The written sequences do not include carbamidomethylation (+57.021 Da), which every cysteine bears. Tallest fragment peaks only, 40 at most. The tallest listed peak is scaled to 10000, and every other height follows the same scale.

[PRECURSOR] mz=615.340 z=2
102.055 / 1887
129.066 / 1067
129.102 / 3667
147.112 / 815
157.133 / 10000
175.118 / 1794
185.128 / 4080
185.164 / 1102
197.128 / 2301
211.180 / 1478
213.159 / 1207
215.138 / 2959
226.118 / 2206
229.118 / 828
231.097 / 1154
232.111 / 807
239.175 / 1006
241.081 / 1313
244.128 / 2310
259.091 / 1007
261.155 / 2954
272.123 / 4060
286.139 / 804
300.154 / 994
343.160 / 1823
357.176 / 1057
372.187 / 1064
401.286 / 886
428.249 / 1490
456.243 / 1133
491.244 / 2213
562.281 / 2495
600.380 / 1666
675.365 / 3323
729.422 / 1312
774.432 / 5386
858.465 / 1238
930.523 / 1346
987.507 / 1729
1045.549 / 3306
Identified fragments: 147.112 y_1+ +K, 261.155 y_2+ +N, 491.244 y_4+ +TE, 562.281 y_5+ +A, 675.365 y_6+ +L, 774.432 y_7+ +V, 930.523 y_9+ +GV, 1045.549 y_10+ +D, 185.128 b_2+ +AL, 300.154 b_3+ +D, 357.176 b_4+ +G, 456.243 b_5+ +V, 129.102 y_1-H2O+, 244.128 y_2-NH3+, 372.187 y_3-H2O+, 428.249 y_8-H2O++, 157.133 a_2+, 185.164 internal VL-CO, 213.159 internal VL, 229.118 internal LD, 231.097 internal TE, 272.123 internal DGV, 286.139 internal LDG, 102.055 immonium E
First choice: ALDGVVLATENK
Reliability: confident
Modified residues: none
Chemical formula: C53H92N14O19
Intensity explained: 70%
Bond coverage: 9 of 11
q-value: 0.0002
Organism: Brugia malayi
Precursor neutral mass: 1228.665 Da
Residues whose order the peaks leave open: A1-L2, T9-E10

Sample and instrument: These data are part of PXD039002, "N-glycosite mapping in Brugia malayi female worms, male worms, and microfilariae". Sampled organism(s): Brugia malayi. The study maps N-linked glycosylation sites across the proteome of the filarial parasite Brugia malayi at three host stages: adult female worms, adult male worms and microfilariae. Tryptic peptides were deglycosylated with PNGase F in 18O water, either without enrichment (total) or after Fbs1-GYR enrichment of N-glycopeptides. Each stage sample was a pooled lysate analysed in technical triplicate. Conditions of this sample: material: microfilariae; time: microfilariae; treatment: PNGase F deglycosylation in 18O water; extract: total tryptic peptides (no enrichment). The digestion used trypsin. Instrument = Q Exactive; fragmentation = HCD.